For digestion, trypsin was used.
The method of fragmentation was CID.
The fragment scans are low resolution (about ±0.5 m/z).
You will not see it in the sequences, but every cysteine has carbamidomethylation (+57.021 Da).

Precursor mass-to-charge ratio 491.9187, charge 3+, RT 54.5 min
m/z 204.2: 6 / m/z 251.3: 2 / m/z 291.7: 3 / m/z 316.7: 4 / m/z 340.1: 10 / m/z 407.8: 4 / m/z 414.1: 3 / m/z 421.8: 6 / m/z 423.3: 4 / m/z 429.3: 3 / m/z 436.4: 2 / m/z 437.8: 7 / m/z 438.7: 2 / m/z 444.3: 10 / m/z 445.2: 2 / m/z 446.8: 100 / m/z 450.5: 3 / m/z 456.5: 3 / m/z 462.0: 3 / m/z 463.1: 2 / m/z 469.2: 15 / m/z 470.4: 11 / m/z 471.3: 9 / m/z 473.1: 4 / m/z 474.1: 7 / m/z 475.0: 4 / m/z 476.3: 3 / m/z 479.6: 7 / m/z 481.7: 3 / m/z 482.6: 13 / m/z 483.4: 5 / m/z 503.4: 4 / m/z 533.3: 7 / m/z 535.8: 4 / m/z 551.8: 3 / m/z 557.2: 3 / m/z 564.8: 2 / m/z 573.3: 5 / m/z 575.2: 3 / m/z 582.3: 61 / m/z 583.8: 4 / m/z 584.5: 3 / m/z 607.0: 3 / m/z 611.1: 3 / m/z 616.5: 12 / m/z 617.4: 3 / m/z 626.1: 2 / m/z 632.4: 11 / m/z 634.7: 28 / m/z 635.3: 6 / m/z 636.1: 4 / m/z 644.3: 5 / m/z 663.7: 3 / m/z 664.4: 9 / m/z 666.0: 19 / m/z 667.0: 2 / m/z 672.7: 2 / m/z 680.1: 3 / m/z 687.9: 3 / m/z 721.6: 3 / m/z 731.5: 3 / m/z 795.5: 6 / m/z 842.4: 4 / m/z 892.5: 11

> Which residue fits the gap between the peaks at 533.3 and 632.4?
Gap of 99.1 observed, consistent with residue mass 99.1 for valine (V).

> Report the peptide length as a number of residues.
A total of 12 residues.

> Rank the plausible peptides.
HM(+15.99)ALLPYVKEEQ, 0.99

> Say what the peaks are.
b6²⁺	340.1
b7²⁺	421.8
y7²⁺	446.8
b4	469.2
y8²⁺	503.4
y4	533.3
b5	582.3
y5	632.4
b11²⁺	664.4
y6	795.5
b7	842.4
y7	892.5

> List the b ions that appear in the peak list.
b4, b5, b6, b7 and b11.

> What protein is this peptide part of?
Small ribosomal subunit protein bS18 (rpsR, A6QE49), residues 69 to 80.